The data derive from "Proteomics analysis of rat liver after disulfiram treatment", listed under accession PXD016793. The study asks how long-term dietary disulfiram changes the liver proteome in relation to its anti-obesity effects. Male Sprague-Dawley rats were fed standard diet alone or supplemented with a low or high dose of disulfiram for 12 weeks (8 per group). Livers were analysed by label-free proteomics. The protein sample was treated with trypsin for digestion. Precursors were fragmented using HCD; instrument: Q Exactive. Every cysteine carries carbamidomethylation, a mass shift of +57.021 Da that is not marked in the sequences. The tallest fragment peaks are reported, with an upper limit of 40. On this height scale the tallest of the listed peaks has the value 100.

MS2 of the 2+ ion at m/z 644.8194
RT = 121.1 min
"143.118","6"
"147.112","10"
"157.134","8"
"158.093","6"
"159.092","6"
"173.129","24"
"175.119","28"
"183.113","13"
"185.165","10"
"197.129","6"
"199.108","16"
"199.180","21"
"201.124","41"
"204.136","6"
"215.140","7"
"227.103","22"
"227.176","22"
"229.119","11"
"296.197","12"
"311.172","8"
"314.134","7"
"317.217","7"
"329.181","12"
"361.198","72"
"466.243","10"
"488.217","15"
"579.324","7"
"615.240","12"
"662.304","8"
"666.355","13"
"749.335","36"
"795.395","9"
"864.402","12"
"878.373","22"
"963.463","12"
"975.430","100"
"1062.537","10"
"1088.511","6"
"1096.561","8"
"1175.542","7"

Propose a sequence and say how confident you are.
#1 LSLPESWDWR, 99%

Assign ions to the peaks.
175.12: y1, 361.20: y2, 662.30: y4, 749.34: y5, 878.37: y6, 975.43: y7, 488.22: y7^2, 1088.51: y8, 1175.54: y9, 201.12: b2, 158.09: y1-NH3, 183.11: b2-H2O, 296.20: b3-H2O, 795.40: b7-H2O, 173.13: a2, 199.11: internal PE-CO, 227.10: internal PE, 314.13: internal PES, 615.24: internal PESWD, 159.09: imm W

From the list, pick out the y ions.
y1, y2, y4, y5, y6, y7, y8 and y9.

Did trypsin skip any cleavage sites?
Zero.

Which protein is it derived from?
Dipeptidyl peptidase 1 (Ctsc, P80067), residues 228 to 237.